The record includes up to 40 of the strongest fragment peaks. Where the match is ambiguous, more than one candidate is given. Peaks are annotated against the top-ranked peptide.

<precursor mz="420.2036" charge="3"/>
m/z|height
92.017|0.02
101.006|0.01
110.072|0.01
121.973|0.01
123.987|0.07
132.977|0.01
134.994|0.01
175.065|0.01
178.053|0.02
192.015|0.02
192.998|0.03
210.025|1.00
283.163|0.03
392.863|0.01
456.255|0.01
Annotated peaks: 456.255 is b4, 110.072 is imm. H
Ranked matches: {"LRGEHTM(+15.99)QDR": "uncertain"}

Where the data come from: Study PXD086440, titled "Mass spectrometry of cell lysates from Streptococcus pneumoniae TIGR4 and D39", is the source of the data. The study covers Streptococcus pneumoniae TIGR4 and Streptococcus pneumoniae D39. Protease used: trypsin. Analysis was carried out on Q Exactive HF.